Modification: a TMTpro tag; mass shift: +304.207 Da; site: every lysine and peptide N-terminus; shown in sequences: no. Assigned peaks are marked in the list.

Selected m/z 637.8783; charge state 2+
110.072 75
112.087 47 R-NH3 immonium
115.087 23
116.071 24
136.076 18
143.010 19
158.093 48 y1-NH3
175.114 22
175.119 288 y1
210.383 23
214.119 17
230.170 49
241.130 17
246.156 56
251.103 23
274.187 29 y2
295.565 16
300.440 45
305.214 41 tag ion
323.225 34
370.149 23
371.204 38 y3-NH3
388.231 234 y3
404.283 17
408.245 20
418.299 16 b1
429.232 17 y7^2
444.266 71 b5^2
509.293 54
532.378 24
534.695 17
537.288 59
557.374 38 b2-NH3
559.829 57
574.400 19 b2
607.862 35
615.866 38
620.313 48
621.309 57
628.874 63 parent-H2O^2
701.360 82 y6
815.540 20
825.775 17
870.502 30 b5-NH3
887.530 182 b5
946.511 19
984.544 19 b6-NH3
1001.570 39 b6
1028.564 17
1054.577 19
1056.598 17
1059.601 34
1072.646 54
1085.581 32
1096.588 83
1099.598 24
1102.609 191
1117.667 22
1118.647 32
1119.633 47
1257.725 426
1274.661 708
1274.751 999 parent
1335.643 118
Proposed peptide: LRPTDNVR
Match confidence: probable, 95%
Molecular formula: C48[13C]7H96N16[15N]2O16
Calculated monoisotopic mass: 1273.7427 Da
Bonds covered: 5 of 7
Protein match: Isoform 7 of Obscurin (OBSCN, Q5VST9-7)
Taxon: Homo sapiens

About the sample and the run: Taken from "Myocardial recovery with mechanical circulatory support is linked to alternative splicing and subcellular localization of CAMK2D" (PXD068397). Taxonomy: Homo sapiens. Digestion of the proteins employed trypsin. Mass spectrometer: Q Exactive HF-X. Multiply charged fragments may be listed at their singly charged m/z, since the data were charge-deconvoluted.